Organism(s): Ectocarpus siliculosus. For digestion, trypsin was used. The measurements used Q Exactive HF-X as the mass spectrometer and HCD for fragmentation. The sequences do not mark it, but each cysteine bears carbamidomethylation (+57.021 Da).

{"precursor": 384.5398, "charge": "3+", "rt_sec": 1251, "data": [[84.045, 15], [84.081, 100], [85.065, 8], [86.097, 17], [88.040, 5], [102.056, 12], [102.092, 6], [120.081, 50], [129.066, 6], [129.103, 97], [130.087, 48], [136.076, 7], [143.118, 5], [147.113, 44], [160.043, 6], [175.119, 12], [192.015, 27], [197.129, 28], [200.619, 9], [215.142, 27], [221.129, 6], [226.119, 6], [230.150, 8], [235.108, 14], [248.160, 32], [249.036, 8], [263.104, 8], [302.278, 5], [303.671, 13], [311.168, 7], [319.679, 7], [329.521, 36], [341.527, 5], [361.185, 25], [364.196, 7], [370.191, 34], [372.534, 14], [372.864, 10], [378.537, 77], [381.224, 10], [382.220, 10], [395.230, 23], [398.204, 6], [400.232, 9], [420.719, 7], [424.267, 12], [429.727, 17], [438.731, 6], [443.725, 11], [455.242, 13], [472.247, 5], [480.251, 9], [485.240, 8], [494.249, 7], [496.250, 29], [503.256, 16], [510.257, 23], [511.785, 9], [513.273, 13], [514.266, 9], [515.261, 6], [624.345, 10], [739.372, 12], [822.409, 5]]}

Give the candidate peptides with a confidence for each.
EIRDKDFTK, probability 0.99

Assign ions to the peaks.
147.113 (y1); 248.160 (y2); 395.230 (y3); 510.257 (y4); 319.679 (y5^2); 455.242 (y7^2); 511.785 (y8^2); 341.527 (y8^3); 514.266 (b4); 503.256 (b8^2); 129.103 (y1-18); 130.087 (y1-17); 230.150 (y2-18); 311.168 (y5-17^2); 381.224 (b3-18); 496.250 (b4-18); 624.345 (b5-18); 739.372 (b6-18); 370.191 (b6-18^2); 443.725 (b7-18^2); 494.249 (b8-18^2); 102.056 (a1); 215.142 (a2); 378.537 (precursor-18^3); 235.108 (int DF-28); 263.104 (int DF); 400.232 (int RDK); 515.261 (int RDKD); 84.045 (imm(E-18)); 84.081 (imm(K-17)); 86.097 (imm(L/I)); 88.040 (imm(D)); 120.081 (imm(F))